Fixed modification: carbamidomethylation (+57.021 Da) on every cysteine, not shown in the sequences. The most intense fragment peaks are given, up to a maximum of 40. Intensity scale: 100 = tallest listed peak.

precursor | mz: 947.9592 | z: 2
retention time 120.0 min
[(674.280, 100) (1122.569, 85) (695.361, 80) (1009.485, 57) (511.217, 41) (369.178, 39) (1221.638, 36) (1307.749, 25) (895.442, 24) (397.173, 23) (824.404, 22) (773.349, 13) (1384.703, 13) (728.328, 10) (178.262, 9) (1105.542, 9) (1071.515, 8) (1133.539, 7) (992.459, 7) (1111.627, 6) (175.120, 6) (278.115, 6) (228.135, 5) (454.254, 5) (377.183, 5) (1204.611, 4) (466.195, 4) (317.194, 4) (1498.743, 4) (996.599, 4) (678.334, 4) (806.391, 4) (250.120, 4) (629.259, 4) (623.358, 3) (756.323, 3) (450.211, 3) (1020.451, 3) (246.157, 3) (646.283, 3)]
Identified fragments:
m/z 175.120: y1 +R
m/z 246.157: y2 +A
m/z 317.194: y3 +A
m/z 454.254: y4 +H
m/z 695.361: y7 +PGS
m/z 824.404: y8 +E
m/z 895.442: y9 +A
m/z 1009.485: y10 +N
m/z 1122.569: y11 +L
m/z 1221.638: y12 +V
m/z 1384.703: y13 +Y
m/z 1498.743: y14 +N
m/z 397.173: b4
m/z 511.217: b5 +N
m/z 674.280: b6 +Y
m/z 773.349: b7 +V
m/z 1071.515: b10 +LNA
m/z 678.334: y7-NH3
m/z 806.391: y8-H2O
m/z 992.459: y10-NH3
m/z 1105.542: y11-NH3
m/z 1204.611: y12-NH3
m/z 756.323: b7-NH3
m/z 369.178: a4
m/z 646.283: a6
m/z 228.135: IN internal
m/z 250.120: NY-CO internal
m/z 278.115: NY internal
m/z 377.183: NYV internal
m/z 450.211: PGSHA internal
Candidates, best first:
1. (pyro)-QGDINYVLNAEPGSHAAR (99%)
Mods: cyclisation to pyroglutamate on the N-terminus; Precursor error: +3.6 ppm; Matched intensity: 89%; Bonds covered: 12 of 17

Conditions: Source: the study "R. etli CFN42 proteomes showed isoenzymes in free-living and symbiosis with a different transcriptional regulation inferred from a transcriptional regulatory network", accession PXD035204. The sample was sourced from Rhizobium etli CFN 42. Experimental condition: strain: CFN42; material: bacteroids from root nodules; setting: symbiosis with Phaseolus vulgaris; time: 18 days post-inoculation. The protease used was trypsin. Which instrument and fragmentation? LTQ and HCD.